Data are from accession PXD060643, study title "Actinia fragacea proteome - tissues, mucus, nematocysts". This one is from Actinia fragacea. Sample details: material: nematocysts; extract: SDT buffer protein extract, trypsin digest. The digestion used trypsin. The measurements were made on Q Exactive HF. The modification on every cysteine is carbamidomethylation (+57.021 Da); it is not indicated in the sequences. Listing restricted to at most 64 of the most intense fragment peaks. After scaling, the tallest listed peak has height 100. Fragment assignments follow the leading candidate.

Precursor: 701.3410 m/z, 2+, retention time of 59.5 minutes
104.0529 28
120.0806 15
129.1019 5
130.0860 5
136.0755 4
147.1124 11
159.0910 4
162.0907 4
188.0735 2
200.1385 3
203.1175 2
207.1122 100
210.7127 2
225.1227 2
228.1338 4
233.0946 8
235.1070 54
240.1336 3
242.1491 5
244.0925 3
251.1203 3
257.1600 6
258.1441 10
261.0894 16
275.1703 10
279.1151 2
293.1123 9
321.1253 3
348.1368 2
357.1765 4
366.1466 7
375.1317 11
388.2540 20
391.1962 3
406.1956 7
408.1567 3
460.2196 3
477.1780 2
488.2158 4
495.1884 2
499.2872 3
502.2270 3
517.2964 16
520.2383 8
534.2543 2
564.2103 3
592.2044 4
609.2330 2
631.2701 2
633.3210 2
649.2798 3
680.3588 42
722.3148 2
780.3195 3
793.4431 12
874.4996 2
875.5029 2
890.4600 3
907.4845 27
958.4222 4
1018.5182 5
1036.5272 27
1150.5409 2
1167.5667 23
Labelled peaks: 147.1124 (y1 +K), 275.1703 (y2 +Q), 388.2540 (y3 +L), 517.2964 (y4 +E), 680.3588 (y5 +Y), 793.4431 (y6 +I), 907.4845 (y7 +N), 1036.5272 (y8 +E), 1167.5667 (y9 +M), 235.1070 (b2 +SF), 366.1466 (b3 +M), 495.1884 (b4 +E), 609.2330 (b5 +N), 722.3148 (b6 +I), 129.1019 (y1-H2O), 130.0860 (y1-NH3), 257.1600 (y2-H2O), 258.1441 (y2-NH3), 499.2872 (y4-H2O), 890.4600 (y7-NH3), 1018.5182 (y8-H2O), 1150.5409 (y9-NH3), 348.1368 (b3-H2O), 477.1780 (b4-H2O), 592.2044 (b5-NH3), 207.1122 (a2), 200.1385 (internal-NI-CO), 228.1338 (internal-NI), 233.0946 (internal-ME-CO), 242.1491 (internal-LQ), 244.0925 (internal-EN), 251.1203 (internal-FM-CO), 261.0894 (internal-ME), 279.1151 (internal-FM), 293.1123 (internal-YE), 357.1765 (internal-ENI), 375.1317 (internal-MEN), 391.1962 (internal-NIY), 406.1956 (internal-IYE), 408.1567 (internal-FME), 488.2158 (internal-MENI), 520.2383 (internal-ENIY), 534.2543 (internal-YELQ), 104.0529 (imm M), 120.0806 (imm F), 136.0755 (imm Y)
Rank 1: SFMENIYELQK [confident, 99%]
Monoisotopic mass: 1400.6646 Da
Precursor mass error: +2.0 ppm
Intensity explained: 92%
Bond coverage: 9 of 10
Measured neutral mass: 1400.667 Da